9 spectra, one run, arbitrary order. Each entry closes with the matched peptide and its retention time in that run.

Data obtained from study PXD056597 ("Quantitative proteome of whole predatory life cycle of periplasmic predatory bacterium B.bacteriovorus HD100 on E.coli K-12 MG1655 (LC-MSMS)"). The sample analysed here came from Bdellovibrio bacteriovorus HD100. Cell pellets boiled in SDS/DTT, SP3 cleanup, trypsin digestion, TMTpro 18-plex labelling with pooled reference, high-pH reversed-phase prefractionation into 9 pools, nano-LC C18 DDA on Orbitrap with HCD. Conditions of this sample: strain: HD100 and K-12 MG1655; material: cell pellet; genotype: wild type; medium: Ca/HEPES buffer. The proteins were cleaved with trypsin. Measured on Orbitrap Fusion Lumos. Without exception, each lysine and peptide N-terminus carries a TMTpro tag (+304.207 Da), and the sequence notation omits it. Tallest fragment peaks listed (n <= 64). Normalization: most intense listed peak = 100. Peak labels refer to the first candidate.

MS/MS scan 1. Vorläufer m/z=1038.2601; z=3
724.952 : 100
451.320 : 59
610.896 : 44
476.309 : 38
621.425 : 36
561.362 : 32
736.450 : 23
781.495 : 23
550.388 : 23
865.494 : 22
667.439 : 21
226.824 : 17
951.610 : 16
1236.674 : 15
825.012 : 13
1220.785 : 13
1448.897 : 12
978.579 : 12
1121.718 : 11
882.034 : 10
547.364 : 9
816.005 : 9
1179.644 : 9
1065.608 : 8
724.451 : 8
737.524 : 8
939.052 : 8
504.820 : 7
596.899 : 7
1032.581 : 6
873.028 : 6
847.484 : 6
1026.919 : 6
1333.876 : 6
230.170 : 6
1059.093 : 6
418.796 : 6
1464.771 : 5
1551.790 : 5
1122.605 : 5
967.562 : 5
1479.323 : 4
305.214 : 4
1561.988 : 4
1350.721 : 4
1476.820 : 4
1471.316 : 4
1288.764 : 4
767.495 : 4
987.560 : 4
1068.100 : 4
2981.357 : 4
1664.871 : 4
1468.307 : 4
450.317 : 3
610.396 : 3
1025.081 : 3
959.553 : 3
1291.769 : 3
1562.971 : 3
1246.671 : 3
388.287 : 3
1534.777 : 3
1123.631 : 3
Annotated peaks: 305.21: whole tag; 418.80: b2 2+; 451.32: y1; 476.31: b3 2+; 504.82: b4 2+; 550.39: y2; 561.36: b5 2+; 610.90: b6 2+; 621.43: y3; 667.44: b7 2+; 724.95: b8 2+; 736.45: y4; 781.50: b9 2+; 816.01: b10-H2O 2+; 825.01: b10 2+; 847.48: y5-H2O; 865.49: y5; 873.03: b11-H2O 2+; 882.03: b11 2+; 939.05: b12 2+; 951.61: b3; 967.56: b13 2+; 978.58: y6; 987.56: b14-NH3 2+; 1032.58: precursor-NH3 3+; 1059.09: b16-H2O 2+; 1065.61: y7; 1068.10: b16 2+; 1121.72: b5; 1179.64: y9; 1220.79: b6; 1236.67: y10; 1246.67: b19 2+; 1333.88: b7; 1350.72: y11; 1448.90: b8; 1464.77: y12; 1534.78: y13-NH3; 1551.79: y13; 1561.99: b9; 1664.87: y14
Plausible peptides:
  KVDGLVLDLSNNGGGSLEDAVK	99%
Eluted at 81.9 min

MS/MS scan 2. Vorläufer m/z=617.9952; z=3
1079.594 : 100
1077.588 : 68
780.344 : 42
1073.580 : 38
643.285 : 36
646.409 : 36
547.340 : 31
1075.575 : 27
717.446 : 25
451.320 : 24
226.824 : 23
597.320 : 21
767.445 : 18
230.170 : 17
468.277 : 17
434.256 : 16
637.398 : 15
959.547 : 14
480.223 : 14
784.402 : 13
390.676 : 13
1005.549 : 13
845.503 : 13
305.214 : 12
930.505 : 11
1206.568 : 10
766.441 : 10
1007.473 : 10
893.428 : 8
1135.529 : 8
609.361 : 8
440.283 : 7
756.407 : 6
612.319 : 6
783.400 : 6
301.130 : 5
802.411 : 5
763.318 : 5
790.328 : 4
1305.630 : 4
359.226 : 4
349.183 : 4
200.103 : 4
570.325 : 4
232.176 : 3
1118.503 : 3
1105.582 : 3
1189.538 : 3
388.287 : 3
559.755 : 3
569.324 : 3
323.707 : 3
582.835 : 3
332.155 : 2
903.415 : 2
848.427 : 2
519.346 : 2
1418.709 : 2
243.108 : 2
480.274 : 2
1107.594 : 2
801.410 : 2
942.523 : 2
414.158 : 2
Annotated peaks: 305.21: whole tag; 332.16: y3-NH3; 349.18: y3; 390.68: y6 2+; 434.26: b1; 480.22: y4; 519.35: a2; 547.34: b2; 559.76: y9-NH3 2+; 612.32: precursor-NH3 3+; 643.29: y5; 646.41: b3; 717.45: b4; 763.32: y6-NH3; 780.34: y6; 845.50: b5; 893.43: y7; 942.52: b6-NH3; 959.55: b6; 1007.47: y8; 1118.50: y9-NH3; 1135.53: y9; 1189.54: y10-NH3; 1206.57: y10; 1305.63: y11; 1418.71: y12
Plausible peptides:
  ELVAQNIHYMSSR	99%
Eluted at 58.0 min

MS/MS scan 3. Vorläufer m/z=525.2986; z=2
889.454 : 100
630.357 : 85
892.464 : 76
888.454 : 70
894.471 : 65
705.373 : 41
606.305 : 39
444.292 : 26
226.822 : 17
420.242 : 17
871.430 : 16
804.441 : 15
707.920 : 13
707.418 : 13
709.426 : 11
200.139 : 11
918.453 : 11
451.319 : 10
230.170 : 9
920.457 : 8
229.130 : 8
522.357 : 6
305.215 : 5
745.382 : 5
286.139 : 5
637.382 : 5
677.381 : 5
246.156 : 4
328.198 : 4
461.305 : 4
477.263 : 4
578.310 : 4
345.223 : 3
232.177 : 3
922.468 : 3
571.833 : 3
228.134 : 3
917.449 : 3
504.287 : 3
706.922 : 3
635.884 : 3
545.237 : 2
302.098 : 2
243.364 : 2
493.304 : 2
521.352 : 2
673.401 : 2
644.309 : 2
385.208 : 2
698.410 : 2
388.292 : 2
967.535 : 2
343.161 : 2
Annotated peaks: 229.13: y2-NH3; 246.16: y2; 286.14: int. GEV; 305.22: whole tag; 328.20: y3-NH3; 345.22: y3; 385.21: int. GEVV; 420.24: b1; 444.29: y4; 477.26: b2; 578.31: a3; 606.31: b3; 630.36: y6; 677.38: a4; 705.37: b4; 804.44: b5
Plausible peptides:
  DGEVVAR	95%
Eluted at 31.7 min

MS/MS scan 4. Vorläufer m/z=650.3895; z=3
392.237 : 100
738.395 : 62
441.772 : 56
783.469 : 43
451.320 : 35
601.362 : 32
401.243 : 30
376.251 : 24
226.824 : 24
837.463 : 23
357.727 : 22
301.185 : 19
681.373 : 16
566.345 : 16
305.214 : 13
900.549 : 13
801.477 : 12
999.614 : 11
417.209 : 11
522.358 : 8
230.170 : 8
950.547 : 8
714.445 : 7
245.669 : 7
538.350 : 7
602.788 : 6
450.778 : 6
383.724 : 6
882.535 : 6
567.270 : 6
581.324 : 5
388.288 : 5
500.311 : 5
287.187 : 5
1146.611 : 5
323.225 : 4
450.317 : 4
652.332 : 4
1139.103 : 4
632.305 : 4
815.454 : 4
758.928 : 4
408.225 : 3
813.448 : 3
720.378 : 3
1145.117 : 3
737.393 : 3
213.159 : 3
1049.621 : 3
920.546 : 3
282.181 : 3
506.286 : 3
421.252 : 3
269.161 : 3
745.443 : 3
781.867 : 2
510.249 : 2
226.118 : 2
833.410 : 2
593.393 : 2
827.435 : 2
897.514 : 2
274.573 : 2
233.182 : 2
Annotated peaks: 213.16: int. VI; 226.12: int. PQ; 305.21: whole tag; 376.25: b1; 451.32: y1; 566.35: y2; 601.36: b3; 681.37: y3; 714.45: b4; 720.38: y4-H2O; 738.40: y4; 783.47: b5-H2O; 801.48: b5; 837.46: y5; 882.54: b6-H2O; 900.55: b6; 950.55: y6; 999.61: b7; 1049.62: y7
Plausible peptides:
  APQLSVVIVGDDK	99%
Eluted at 76.0 min

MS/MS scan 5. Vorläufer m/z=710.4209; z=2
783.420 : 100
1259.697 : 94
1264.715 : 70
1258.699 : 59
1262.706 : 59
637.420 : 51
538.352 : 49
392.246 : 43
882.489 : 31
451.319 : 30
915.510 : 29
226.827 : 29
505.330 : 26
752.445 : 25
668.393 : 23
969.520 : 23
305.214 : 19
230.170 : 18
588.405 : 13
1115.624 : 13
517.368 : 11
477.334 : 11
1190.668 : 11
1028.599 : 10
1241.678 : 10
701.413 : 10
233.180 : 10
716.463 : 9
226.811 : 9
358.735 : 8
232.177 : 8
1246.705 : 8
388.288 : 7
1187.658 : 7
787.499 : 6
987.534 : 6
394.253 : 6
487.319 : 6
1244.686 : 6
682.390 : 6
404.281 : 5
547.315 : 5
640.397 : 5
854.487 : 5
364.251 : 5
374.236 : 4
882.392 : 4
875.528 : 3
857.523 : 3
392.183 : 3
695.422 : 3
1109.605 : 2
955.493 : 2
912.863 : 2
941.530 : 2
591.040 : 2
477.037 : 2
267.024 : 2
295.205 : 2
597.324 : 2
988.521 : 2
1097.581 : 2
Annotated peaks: 305.21: whole tag; 364.25: a1; 392.18: int. IYD; 392.25: b1; 451.32: y1; 477.33: a2; 487.32: b2-H2O; 505.33: b2; 538.35: y2; 637.42: y3; 640.40: a3; 668.39: b3; 701.41: precursor-H2O 2+; 752.45: y4; 783.42: b4; 882.49: b5; 915.51: y5; 941.53: a6; 969.52: b6; 1028.60: y6
Plausible peptides:
  SIYDVSK	99%
Eluted at 56.6 min

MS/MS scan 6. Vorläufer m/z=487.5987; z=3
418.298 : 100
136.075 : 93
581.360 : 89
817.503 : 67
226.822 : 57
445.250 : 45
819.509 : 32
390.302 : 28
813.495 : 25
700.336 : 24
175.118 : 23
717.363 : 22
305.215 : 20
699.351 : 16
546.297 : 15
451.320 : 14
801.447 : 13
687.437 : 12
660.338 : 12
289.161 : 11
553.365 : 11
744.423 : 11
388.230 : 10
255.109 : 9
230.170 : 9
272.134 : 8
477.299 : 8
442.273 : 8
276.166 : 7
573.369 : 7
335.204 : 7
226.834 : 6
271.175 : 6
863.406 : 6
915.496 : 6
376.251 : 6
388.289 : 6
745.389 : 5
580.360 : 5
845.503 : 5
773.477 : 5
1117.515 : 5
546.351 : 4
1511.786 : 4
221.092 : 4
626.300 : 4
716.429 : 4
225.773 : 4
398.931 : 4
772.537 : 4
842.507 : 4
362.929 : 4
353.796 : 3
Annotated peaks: 136.08: imm(Y); 175.12: y1; 221.09: int. YG; 272.13: y2-NH3; 289.16: y2; 305.22: whole tag; 388.23: y3; 390.30: a1; 418.30: b1; 445.25: y4; 546.30: y5; 553.37: a2; 581.36: b2; 660.34: y6; 699.35: y7-H2O; 700.34: y7-NH3; 716.43: a3; 717.36: y7; 744.42: b3; 801.45: b4; 863.41: y8-NH3
Plausible peptides:
  IYYGNTGVNR	99%
Eluted at 49.6 min

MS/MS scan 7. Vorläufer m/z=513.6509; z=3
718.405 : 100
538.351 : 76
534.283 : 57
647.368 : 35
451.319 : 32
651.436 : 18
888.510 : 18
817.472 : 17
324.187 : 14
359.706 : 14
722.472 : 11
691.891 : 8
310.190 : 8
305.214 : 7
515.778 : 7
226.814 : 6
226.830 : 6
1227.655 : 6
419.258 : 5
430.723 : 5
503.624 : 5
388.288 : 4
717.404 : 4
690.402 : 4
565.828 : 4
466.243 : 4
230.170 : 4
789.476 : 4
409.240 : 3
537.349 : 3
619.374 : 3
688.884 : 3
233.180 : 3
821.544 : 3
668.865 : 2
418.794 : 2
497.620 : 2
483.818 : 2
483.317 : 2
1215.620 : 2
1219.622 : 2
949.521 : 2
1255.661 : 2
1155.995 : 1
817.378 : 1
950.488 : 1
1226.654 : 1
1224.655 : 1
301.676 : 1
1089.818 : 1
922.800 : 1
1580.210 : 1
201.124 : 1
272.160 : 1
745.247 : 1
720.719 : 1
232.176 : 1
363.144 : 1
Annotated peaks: 201.12: int. IS; 272.16: int. AIS; 305.21: whole tag; 419.26: b1; 451.32: y1; 534.28: b2; 538.35: y2; 619.37: a3; 647.37: b3; 651.44: y3; 718.41: b4; 722.47: y4; 789.48: a5; 817.47: b5; 821.54: y5; 888.51: b6
Plausible peptides:
  NDIAVAISK	99%
Eluted at 63.3 min

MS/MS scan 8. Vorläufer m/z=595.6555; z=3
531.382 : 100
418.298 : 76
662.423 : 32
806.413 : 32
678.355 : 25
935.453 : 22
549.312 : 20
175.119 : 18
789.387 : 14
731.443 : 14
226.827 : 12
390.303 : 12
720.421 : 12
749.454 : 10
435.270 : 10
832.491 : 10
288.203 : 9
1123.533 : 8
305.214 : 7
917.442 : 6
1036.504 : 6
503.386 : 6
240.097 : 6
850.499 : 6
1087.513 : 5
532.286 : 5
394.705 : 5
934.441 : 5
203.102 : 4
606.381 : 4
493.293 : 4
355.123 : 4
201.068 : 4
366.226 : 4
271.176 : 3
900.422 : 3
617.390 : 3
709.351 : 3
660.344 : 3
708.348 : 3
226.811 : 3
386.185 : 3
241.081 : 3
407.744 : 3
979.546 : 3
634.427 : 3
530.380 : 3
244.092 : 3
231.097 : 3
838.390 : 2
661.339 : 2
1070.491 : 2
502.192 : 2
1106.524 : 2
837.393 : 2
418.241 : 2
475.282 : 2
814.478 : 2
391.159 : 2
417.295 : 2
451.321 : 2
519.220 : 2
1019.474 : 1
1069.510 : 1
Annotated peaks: 175.12: y1; 203.10: int. TE-CO; 231.10: int. TE; 244.09: int. EN; 271.18: y2-NH3; 288.20: y2; 305.21: whole tag; 390.30: a1; 391.16: int. ENF; 394.71: y6-H2O 2+; 418.24: y3-NH3; 418.30: b1; 435.27: y3; 503.39: a2; 519.22: int. QENF; 531.38: b2; 532.29: y4-NH3; 549.31: y4; 634.43: a3; 660.34: y5-H2O; 662.42: b3; 678.36: y5; 731.44: b4-H2O; 749.45: b4; 789.39: y6-NH3; 806.41: y6; 832.49: b5-H2O; 850.50: b5; 917.44: y7-H2O; 935.45: y7; 979.55: b6; 1019.47: y8-NH3; 1036.50: y8; 1123.53: y9
Plausible peptides:
  LIMSTEQENFIR	99%
Eluted at 75.1 min

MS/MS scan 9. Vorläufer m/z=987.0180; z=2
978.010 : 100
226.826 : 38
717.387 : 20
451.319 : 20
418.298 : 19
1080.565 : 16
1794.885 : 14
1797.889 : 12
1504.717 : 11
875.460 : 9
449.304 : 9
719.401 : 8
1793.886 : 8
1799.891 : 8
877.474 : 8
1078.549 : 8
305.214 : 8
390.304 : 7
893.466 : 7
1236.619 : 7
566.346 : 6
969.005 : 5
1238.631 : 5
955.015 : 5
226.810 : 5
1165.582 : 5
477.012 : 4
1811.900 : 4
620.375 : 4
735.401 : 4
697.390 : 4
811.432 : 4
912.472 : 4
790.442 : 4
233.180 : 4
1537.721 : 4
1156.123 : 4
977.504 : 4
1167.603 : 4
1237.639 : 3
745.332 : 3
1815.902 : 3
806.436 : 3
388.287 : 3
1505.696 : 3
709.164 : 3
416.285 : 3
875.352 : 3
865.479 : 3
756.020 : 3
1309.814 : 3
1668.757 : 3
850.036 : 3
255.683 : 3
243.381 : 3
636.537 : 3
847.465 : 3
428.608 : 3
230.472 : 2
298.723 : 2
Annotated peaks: 305.21: whole tag; 390.30: a1; 418.30: b1; 451.32: y1; 566.35: y2; 697.39: y3; 719.40: b3; 806.44: b4; 811.43: y4; 875.46: b5-H2O; 893.47: b5; 912.47: y5; 978.01: precursor-H2O 2+; 1080.57: y7; 1167.60: y8; 1236.62: y9-H2O; 1504.72: b11-H2O; 1505.70: b11-NH3; 1537.72: y11-H2O
Plausible peptides:
  IWDSSPATNMDK	99%
Eluted at 70.7 min